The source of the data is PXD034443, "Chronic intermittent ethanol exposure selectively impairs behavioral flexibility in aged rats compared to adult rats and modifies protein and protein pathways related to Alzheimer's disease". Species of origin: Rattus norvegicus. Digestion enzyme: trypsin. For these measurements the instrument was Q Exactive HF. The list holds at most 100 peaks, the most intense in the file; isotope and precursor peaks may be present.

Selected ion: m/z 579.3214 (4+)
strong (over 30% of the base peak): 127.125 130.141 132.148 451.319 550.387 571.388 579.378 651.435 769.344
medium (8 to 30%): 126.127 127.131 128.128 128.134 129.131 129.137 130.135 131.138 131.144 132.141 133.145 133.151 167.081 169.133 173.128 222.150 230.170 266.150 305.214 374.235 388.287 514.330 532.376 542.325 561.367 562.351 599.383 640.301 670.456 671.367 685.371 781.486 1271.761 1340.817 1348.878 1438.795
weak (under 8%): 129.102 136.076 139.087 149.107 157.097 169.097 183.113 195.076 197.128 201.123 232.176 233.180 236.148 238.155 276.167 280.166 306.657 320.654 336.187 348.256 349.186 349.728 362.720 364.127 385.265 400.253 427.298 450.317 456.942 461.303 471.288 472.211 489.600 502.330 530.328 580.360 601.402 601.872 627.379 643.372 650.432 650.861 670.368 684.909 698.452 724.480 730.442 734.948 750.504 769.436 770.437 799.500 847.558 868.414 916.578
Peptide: (tmtpro)-S(ph)PAEVK(tmtpro)S(ph)PVTVK(tmtpro)
Match confidence: firm, 99%
Next best: none found
Modified residues: a TMTpro tag on the N-terminus, phosphorylation on S1, a TMTpro tag on K6, phosphorylation on S7 and a TMTpro tag on K12
Calculated monoisotopic mass: 2313.2568 Da
Bond coverage: 10 of 11
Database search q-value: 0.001
Protein: Neurofilament heavy polypeptide (Nefh, P16884)
Residues: 660-671
Neutral mass: 2313.256 Da
Order not fixed by the main ion series: P2-A3
Labelled peaks: 126.127 reporter; 127.125 reporter; 127.131 reporter; 128.128 reporter; 128.134 reporter; 129.131 reporter; 129.137 reporter; 130.135 reporter; 130.141 reporter; 131.138 reporter; 131.144 reporter; 132.141 reporter; 132.148 reporter; 133.145 reporter; 133.151 reporter; 169.097 int PA; 169.133 int PV-CO; 173.128 int VT-CO; 183.113 int VT-H2O; 197.128 int PV; 201.123 int VT; 305.214 whole tag; 364.127 int S(ph)PV; 451.319 y1; 471.288 b2-H3PO4; 472.211 b1; 532.376 y2-H2O; 542.325 b3-H3PO4; 550.387 y2; 601.872 b6-H3PO4^2+; 640.301 b3; 650.861 b6^2+; 651.435 y3; 671.367 b4-H3PO4; 685.371 b7-H3PO4^2+; 724.480 y8-H3PO4^2+; 750.504 y4; 769.344 b4; 770.437 b5-H3PO4; 847.558 y5; 868.414 b5; 916.578 y6-H3PO4; 1348.878 y7-H3PO4